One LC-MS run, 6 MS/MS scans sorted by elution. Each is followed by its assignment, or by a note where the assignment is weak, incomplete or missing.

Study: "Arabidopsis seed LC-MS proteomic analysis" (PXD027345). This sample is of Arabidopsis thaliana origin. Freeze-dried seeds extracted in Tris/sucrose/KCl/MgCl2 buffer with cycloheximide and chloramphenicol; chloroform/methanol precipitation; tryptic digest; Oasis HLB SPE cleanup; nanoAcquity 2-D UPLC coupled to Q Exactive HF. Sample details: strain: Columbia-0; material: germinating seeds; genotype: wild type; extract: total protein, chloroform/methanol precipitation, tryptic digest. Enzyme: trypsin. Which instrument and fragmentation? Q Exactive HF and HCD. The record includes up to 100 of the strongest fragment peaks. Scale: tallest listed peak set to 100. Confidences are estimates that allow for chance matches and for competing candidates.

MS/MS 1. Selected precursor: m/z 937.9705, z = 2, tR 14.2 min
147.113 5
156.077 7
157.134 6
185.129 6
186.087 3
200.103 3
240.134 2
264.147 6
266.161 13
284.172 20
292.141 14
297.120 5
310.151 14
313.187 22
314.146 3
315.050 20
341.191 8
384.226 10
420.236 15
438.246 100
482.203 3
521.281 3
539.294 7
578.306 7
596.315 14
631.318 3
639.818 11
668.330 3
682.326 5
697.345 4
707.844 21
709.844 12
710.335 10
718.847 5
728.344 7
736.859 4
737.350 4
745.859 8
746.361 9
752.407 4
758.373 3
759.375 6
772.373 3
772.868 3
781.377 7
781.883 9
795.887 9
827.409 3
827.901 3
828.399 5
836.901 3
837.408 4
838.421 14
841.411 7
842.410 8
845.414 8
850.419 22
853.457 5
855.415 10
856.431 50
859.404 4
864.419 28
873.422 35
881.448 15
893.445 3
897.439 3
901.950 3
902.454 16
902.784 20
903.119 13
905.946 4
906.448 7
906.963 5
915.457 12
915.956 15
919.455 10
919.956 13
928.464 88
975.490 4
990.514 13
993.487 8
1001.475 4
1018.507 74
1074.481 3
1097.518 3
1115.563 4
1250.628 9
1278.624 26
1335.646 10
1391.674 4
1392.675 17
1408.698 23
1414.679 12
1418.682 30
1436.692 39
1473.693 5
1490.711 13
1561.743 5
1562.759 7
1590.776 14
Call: ALQAPDREHPYGTPGHK picked at isotope +1
Reliability: 0.99
Other possibilities: none close
Measured neutral mass: 1873.926 Da (M+1 peak)
Peaks accounted for:
* 147.113 = y1
* 157.134 = a2
* 185.129 = b2
* 200.103 = internal-QA
* 266.161 = y2-H2O
* 284.172 = y2
* 292.141 = internal-PGH
* 313.187 = b3
* 341.191 = y3
* 384.226 = b4
* 420.236 = y4-H2O
* 438.246 = y4
* 521.281 = y5-H2O
* 539.294 = y5
* 578.306 = y6-H2O
* 596.315 = b6
* 631.318 = y11-NH3²⁺
* 639.818 = b11²⁺
* 668.330 = b12²⁺
* 697.345 = y12²⁺
* 709.844 = b13-H2O²⁺
* 710.335 = b13-NH3²⁺
* 718.847 = b13²⁺
* 736.859 = y13-H2O²⁺
* 737.350 = y13-NH3²⁺
* 745.859 = y13²⁺
* 746.361 = y13²⁺ M+1
* 752.407 = b7
* 758.373 = b14-H2O²⁺
* 759.375 = y7
* 772.373 = y14-H2O²⁺
* 772.868 = y14-NH3²⁺
* 781.377 = y14²⁺
* 781.883 = y14²⁺ M+1
* 795.887 = b15²⁺
* 836.901 = y15-NH3²⁺
* 837.408 = y15-NH3²⁺ M+1
* 838.421 = y8-H2O
* 845.414 = y15²⁺
* 853.457 = a8
* 855.415 = b16-H2O²⁺
* 856.431 = y8
* 864.419 = b16²⁺
* 881.448 = b8
* 893.445 = y16-NH3²⁺
* 901.950 = y16²⁺
* 902.454 = y16²⁺ M+1
* 928.464 = parent-H2O²⁺
* 975.490 = y9-H2O
* 990.514 = a9
* 993.487 = y9
* 1001.475 = b9-NH3
* 1018.507 = b9
* 1115.563 = b10
* 1250.628 = a11
* 1278.624 = b11
* 1335.646 = b12
* 1408.698 = a13
* 1418.682 = b13-H2O
* 1436.692 = b13
* 1473.693 = y13-NH3
* 1490.711 = y13
* 1561.743 = y14
* 1562.759 = y14 M+1
* 1590.776 = b15

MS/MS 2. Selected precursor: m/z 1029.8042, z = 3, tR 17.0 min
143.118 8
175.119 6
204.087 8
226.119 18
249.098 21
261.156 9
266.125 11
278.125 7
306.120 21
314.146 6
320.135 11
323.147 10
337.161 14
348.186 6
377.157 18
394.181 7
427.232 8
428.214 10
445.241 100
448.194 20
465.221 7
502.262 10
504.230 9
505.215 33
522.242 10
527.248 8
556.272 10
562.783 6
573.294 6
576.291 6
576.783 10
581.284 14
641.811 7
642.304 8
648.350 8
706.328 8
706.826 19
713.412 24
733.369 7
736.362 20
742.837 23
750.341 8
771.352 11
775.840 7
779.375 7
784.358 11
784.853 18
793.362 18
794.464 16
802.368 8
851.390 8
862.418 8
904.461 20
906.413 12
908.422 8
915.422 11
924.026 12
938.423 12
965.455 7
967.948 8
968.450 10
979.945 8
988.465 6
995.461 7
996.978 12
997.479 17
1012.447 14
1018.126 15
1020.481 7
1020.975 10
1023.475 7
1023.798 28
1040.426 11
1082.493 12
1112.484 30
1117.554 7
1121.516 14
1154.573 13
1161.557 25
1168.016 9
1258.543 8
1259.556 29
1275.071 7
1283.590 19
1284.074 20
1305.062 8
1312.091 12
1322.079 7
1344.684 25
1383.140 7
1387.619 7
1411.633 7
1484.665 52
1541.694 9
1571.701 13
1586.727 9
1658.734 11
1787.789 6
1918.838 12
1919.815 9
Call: QHAQPGKEH[+57.0215]VMESSPQFSSSDYQPSNK
Reliability: 0.20
Other possibilities: QH[+57.0215]AQPGKEHVMESSPQFSSSDYQPSNK (prob. 0.20); QHAQPGK[+57.0215]EHVMESSPQFSSSDYQPSNK (prob. 0.20)
The site of the modification is ambiguous.
Measured neutral mass: 3086.391 Da
Peaks accounted for, assuming the first:
* 226.119 = internal-QP
* 249.098 = b2-NH3
* 261.156 = y2
* 266.125 = b2
* 320.135 = b3-NH3
* 337.161 = b3
* 348.186 = y3
* 427.232 = y4-H2O
* 428.214 = y4-NH3
* 445.241 = y4
* 448.194 = b4-NH3
* 465.221 = b4
* 504.230 = y9-H2O²⁺
* 527.248 = b9-NH3²⁺
* 556.272 = y5-NH3
* 573.294 = y5
* 576.291 = b10-H2O²⁺
* 576.783 = b10-NH3²⁺
* 641.811 = b11-H2O²⁺
* 642.304 = b11-NH3²⁺
* 706.328 = b12-H2O²⁺
* 706.826 = b12-NH3²⁺
* 736.362 = y6
* 742.837 = y13²⁺
* 750.341 = b13-NH3²⁺
* 793.362 = b14-H2O²⁺
* 802.368 = b14²⁺
* 851.390 = y7
* 906.413 = b16-NH3²⁺
* 938.423 = y8
* 979.945 = b17-NH3²⁺
* 988.465 = b17²⁺
* 1023.798 = parent-H2O³⁺
* 1112.484 = y10
* 1168.016 = b21-NH3²⁺
* 1259.556 = y11
* 1283.590 = b11-NH3
* 1312.091 = y23²⁺
* 1322.079 = b23²⁺
* 1387.619 = y12
* 1411.633 = y25²⁺
* 1484.665 = y13
* 1571.701 = y14
* 1658.734 = y15
* 1787.789 = y16

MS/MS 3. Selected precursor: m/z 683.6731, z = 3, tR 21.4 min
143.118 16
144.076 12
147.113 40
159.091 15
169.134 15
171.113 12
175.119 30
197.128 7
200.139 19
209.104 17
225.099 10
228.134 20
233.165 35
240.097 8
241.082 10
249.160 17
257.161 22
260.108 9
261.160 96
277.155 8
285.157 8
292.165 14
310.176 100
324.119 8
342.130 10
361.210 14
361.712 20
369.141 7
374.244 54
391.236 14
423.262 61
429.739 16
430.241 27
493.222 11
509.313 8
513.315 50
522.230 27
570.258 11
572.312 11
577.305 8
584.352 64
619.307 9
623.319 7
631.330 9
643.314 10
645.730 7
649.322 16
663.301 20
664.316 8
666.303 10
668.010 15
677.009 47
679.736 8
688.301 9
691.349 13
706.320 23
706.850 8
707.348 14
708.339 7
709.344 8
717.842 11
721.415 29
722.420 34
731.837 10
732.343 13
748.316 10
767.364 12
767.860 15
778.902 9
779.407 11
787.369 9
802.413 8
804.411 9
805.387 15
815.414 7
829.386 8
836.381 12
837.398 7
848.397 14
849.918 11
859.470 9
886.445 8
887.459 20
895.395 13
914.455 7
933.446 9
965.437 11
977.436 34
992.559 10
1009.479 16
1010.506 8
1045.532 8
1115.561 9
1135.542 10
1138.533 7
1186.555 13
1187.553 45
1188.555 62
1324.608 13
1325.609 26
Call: RYSDPSVQADKSHWPFK picked at isotope +1
Reliability: 0.75
Other possibilities: none close
Measured neutral mass: 2047.997 Da (M+1 peak)
Peaks accounted for:
* 147.113 = y1
* 159.091 = W immonium
* 277.155 = y2-NH3
* 391.236 = y3
* 522.230 = b4
* 577.305 = y4
* 688.301 = b6-H2O
* 706.320 = b6
* 706.850 = y12-NH3²⁺
* 707.348 = y12-NH3²⁺ M+1
* 787.369 = b7-H2O
* 805.387 = b7
* 829.386 = b14²⁺
* 933.446 = b8
* 1115.561 = y9

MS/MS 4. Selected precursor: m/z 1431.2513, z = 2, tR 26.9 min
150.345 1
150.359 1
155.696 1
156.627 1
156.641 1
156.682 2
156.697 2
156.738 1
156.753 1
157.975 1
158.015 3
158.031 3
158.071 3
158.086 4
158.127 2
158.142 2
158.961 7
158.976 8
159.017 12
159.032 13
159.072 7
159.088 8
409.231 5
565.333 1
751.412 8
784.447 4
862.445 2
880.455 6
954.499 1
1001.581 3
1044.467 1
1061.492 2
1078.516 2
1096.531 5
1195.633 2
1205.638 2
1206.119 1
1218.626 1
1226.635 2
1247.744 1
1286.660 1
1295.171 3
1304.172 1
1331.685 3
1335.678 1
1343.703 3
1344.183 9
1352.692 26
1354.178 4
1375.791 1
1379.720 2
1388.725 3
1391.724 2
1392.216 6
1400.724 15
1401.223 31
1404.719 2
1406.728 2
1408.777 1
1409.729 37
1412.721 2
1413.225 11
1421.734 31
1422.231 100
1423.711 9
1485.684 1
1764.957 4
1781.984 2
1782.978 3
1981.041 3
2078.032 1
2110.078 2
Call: GPFQVVRPPLRQPYESEEWRHPR picked at isotope +1
Reliability: 0.90
Other possibilities: none close
Measured neutral mass: 2860.488 Da (M+1 peak)
Peaks accounted for:
* 409.231 = y3
* 565.333 = y4
* 751.412 = y5
* 784.447 = b7
* 862.445 = y6-H2O
* 880.455 = y6
* 1078.516 = y8-H2O
* 1096.531 = y8
* 1226.635 = b20²⁺
* 1247.744 = b11
* 1286.660 = b21-NH3²⁺
* 1295.171 = b21²⁺
* 1375.791 = b12
* 1421.734 = parent-H2O²⁺
* 1422.231 = parent-NH3²⁺
* 1485.684 = y11
* 1764.957 = b15
* 1981.041 = b17
* 2110.078 = b18

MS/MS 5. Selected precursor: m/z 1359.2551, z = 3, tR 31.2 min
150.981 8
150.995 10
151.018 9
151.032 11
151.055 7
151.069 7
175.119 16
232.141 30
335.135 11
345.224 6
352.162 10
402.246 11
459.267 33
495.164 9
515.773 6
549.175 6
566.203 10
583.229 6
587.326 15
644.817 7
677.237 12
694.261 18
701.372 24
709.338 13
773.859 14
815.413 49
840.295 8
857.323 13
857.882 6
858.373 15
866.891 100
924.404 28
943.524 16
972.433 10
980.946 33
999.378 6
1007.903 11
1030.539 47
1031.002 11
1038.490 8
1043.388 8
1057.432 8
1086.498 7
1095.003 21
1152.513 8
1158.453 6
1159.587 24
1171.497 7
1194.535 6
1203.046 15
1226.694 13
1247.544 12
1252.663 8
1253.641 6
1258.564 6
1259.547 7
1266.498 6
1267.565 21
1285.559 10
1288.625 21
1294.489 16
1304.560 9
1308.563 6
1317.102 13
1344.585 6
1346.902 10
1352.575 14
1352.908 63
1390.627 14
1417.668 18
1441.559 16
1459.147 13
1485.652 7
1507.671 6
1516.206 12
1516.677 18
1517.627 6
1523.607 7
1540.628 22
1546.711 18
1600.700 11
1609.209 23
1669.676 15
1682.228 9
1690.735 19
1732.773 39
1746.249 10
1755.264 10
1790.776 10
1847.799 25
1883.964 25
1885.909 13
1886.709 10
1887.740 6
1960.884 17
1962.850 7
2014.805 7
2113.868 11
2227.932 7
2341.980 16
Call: YGNC[+57.0215]AQYGENHFVETDEVLDGEEEEESKNNQGGIGR picked at isotope +2
Reliability: 0.99
Other possibilities: none close
Measured neutral mass: 4074.743 Da (M+2 peak)
Peaks accounted for:
* 175.119 = y1
* 232.141 = y2
* 335.135 = b3
* 345.224 = y3
* 402.246 = y4
* 459.267 = y5
* 495.164 = b4
* 515.773 = y10²⁺
* 549.175 = b5-NH3
* 566.203 = b5
* 587.326 = y6
* 644.817 = y12²⁺
* 677.237 = b6-NH3
* 694.261 = b6
* 701.372 = y7
* 709.338 = y13²⁺
* 773.859 = y14²⁺
* 815.413 = y8
* 840.295 = b7-NH3
* 857.323 = b7
* 857.882 = y16-H2O²⁺
* 858.373 = y16-NH3²⁺
* 866.891 = y16²⁺
* 924.404 = y17²⁺
* 972.433 = y18-NH3²⁺
* 980.946 = y18²⁺
* 999.378 = b17-NH3²⁺
* 1007.903 = b17²⁺
* 1030.539 = y10
* 1043.388 = b9
* 1057.432 = b18²⁺
* 1086.498 = y20-NH3²⁺
* 1095.003 = y20²⁺
* 1152.513 = y21²⁺
* 1159.587 = y11
* 1171.497 = b20²⁺
* 1194.535 = y22-NH3²⁺
* 1203.046 = y22²⁺
* 1258.564 = y23-H2O²⁺
* 1266.498 = a11
* 1267.565 = y23²⁺
* 1288.625 = y12
* 1294.489 = b11
* 1317.102 = y24²⁺
* 1352.575 = parent-H2O³⁺
* 1352.908 = parent-NH3³⁺
* 1390.627 = y25²⁺
* 1417.668 = y13
* 1441.559 = b12
* 1459.147 = y26²⁺
* 1507.671 = y27-NH3²⁺
* 1523.607 = b13-NH3
* 1540.628 = b13
* 1546.711 = y14
* 1600.700 = y29-NH3²⁺
* 1609.209 = y29²⁺
* 1669.676 = b14
* 1682.228 = y30-NH3²⁺
* 1690.735 = y30²⁺
* 1732.773 = y16
* 1746.249 = y31-NH3²⁺
* 1847.799 = y17
* 1960.884 = y18
* 2014.805 = b17
* 2113.868 = b18
* 2341.980 = b20

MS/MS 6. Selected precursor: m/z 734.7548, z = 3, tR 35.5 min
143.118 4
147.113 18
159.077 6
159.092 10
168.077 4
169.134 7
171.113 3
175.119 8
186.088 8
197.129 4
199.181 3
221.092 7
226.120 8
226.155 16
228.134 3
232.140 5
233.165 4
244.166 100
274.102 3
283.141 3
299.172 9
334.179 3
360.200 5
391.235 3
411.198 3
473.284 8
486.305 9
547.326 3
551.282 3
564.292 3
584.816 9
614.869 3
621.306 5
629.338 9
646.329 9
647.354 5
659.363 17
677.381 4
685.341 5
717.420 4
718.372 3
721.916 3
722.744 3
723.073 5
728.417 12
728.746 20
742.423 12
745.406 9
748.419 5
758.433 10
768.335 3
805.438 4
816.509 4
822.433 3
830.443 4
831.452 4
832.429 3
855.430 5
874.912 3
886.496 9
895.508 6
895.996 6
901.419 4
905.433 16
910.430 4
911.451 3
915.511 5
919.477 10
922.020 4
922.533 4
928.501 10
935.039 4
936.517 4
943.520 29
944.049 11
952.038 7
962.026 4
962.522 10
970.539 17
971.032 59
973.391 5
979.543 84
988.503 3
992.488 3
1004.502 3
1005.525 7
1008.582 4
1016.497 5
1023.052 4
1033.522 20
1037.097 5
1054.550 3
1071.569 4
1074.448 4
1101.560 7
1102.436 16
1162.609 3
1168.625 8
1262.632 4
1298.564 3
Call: QGLIKRPVFSFWLNRDPK picked at isotope +1
Reliability: 0.99
Other possibilities: none close
Measured neutral mass: 2201.243 Da (M+1 peak)
Peaks accounted for:
* 143.118 = internal-GL-CO
* 147.113 = y1
* 159.092 = W immonium
* 168.077 = b2-H2O
* 169.134 = internal-PV-CO
* 171.113 = internal-GL
* 186.088 = b2
* 197.129 = internal-PV
* 226.155 = y2-H2O
* 228.134 = internal-LN
* 244.166 = y2
* 299.172 = b3
* 334.179 = internal-VFS
* 629.338 = y5
* 646.329 = y10-H2O²⁺
* 728.417 = parent-H2O³⁺
* 728.746 = parent-NH3³⁺
* 742.423 = y6
* 831.452 = y13²⁺
* 886.496 = y14-H2O²⁺
* 928.501 = y7
* 943.520 = y15-NH3²⁺
* 952.038 = y15²⁺
* 970.539 = b16-H2O²⁺
* 971.032 = b16-NH3²⁺
* 979.543 = b16²⁺
* 1008.582 = y16²⁺
* 1037.097 = y17²⁺
* 1162.609 = y9